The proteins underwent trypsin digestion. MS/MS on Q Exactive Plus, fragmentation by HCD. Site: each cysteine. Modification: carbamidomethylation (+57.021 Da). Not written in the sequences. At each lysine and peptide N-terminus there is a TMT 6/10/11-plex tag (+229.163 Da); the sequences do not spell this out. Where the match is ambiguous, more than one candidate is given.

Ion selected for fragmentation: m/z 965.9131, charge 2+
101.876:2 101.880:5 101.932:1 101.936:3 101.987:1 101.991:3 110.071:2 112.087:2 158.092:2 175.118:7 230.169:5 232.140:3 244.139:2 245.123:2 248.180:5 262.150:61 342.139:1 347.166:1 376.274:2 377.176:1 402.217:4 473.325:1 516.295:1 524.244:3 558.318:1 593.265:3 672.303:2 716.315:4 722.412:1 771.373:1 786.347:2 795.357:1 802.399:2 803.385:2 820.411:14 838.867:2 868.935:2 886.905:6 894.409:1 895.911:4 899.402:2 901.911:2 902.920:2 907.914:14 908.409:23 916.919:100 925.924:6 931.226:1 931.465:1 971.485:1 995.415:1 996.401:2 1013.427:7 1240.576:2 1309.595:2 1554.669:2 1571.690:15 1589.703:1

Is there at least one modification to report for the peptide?
Yes, report phosphorylation on S9.

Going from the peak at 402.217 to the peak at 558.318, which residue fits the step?
The spacing of 156.101 matches arginine (R), whose residue mass is 156.101.

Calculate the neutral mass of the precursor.
First m/z − 1.00728, then × 2: 1929.812 Da.

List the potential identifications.
GDRFDQYES(+79.97)FDSR [high, 99%]

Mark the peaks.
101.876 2 n/a
101.880 5 n/a
101.932 1 n/a
101.936 3 n/a
101.987 1 n/a
101.991 3 n/a
110.071 2 n/a
112.087 2 immonium R-NH3
158.092 2 y(1)-NH3
175.118 7 y(1)
230.169 5 whole tag
232.140 3 n/a
244.139 2 y(2)-H2O
245.123 2 y(2)-NH3
248.180 5 n/a
262.150 61 y(2)
342.139 1 n/a
347.166 1 n/a
376.274 2 n/a
377.176 1 y(3)
402.217 4 b(2)
473.325 1 n/a
516.295 1 n/a
524.244 3 y(4)
558.318 1 b(3)
593.265 3 y(5)-H3PO4
672.303 2 n/a
716.315 4 y(11)-H3PO4++
722.412 1 n/a
771.373 1 n/a
786.347 2 b(11)-H3PO4++
795.357 1 n/a
802.399 2 b(5)-H2O
803.385 2 b(5)-NH3
820.411 14 b(5)
838.867 2 n/a
868.935 2 n/a
886.905 6 n/a
894.409 1 n/a
895.911 4 n/a
899.402 2 n/a
901.911 2 n/a
902.920 2 n/a
907.914 14 n/a
908.409 23 n/a
916.919 100 precursor-H3PO4++
925.924 6 n/a
931.226 1 n/a
931.465 1 n/a
971.485 1 n/a
995.415 1 n/a
996.401 2 n/a
1013.427 7 y(8)-H3PO4
1240.576 2 b(8)
1309.595 2 b(9)-H3PO4
1554.669 2 n/a
1571.690 15 b(11)-H3PO4
1589.703 1 n/a

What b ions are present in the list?
b2, b3, b5 and b8.

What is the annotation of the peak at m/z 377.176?
m/z 377.176: y(3), the last 3 residues (DSR), charge 1+.

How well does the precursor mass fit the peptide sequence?
Calculated m/z 965.9121 implies an error of +1.0 ppm.

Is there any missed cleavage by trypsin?
Yes: after R3 (1 in all).